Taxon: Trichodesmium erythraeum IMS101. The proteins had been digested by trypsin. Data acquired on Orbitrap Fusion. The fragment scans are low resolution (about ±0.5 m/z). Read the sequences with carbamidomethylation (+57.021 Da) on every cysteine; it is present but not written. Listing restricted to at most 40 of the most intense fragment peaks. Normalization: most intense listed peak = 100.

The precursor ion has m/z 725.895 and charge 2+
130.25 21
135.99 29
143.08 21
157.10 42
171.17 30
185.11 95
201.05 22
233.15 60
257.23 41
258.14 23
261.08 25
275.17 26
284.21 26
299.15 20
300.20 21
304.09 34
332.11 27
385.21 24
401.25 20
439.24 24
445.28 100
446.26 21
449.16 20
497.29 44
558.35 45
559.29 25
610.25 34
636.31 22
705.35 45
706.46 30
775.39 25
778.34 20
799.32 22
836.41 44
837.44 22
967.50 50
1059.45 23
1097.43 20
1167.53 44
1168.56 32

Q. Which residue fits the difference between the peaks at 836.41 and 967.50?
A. For a gap of 131.09, the match is methionine (M), with residue mass 131.04.

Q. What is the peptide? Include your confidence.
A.
1) IAVAEMMFIGIQK: 0.99

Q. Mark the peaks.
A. 157.10 a2; 185.11 b2; 257.23 y2-H2O; 275.17 y2; 284.21 b3; 445.28 y4; 446.26 y4 isotope; 558.35 y5; 705.35 y6; 836.41 y7; 837.44 y7 isotope; 967.50 y8; 1167.53 y10; 1168.56 y10 isotope

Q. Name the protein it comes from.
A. Transcription antitermination protein NusB (nusB, Q118A6), residues 158 to 170.

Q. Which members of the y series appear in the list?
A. y2, y4, y5, y6, y7, y8 and y10.

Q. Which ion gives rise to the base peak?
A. The peak at m/z 445.28 is y4: the last 4 residues (GIQK), charge 1+.

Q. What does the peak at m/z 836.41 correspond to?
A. m/z 836.41 represents y7, namely the last 7 residues (MFIGIQK), charge 1+.